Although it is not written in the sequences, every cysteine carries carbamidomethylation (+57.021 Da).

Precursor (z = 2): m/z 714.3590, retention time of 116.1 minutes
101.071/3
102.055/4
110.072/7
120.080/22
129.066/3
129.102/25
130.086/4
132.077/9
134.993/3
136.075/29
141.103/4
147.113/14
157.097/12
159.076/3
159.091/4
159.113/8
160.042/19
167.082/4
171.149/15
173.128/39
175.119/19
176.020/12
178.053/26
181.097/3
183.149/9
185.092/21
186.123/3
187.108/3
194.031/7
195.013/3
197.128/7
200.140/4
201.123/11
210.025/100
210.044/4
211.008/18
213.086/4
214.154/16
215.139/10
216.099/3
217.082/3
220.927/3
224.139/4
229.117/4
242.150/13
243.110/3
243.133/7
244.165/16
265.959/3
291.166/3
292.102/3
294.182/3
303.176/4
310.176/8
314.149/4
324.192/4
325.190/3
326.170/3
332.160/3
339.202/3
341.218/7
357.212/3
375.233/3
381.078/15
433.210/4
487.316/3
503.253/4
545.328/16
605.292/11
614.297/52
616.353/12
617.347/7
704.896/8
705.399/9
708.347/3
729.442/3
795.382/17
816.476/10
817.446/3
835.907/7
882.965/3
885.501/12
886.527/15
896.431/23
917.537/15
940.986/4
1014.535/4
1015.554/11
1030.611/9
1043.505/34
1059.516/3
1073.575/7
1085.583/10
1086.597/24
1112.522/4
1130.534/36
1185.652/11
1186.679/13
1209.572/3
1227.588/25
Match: SLPSFTSFETSPK (high, 99%)
Modifications: none; Calculated mass: 1426.6980 Da; Precursor error: +3.8 ppm; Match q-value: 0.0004; Protein's organism: Drosophila melanogaster; Measured neutral mass: 1426.703 Da; Residues the ladder does not order: S1-L2, F8-S11
Peak assignments:
| m/z | ion |
|---|---|
| 614.297 | y11++ |
| 173.128 | a2+ |
| 1130.534 | y10+ |
| 1043.505 | y9+ |
| 1227.588 | y11+ |
| 129.102 | y1-H2O+ |
| 896.431 | y8+ |
| 120.080 | imm F |
| 795.382 | y7+ |
| 244.165 | y2+ |
| 147.113 | y1+ |
| 201.123 | b2+ |
| 605.292 | y11-H2O++ |
| 1112.522 | y10-H2O+ |
| 314.149 | int PSF-H2O |
| 130.086 | y1-NH3+ |
| 102.055 | imm E |
| 433.210 | int PSFT |
| 708.347 | y6+ |
| 1209.572 | y11-H2O+ |
| 332.160 | int PSF |

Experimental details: The sample was prepared from Drosophila melanogaster. The peptides come from proteins digested with trypsin. Note that the instrument was Q Exactive.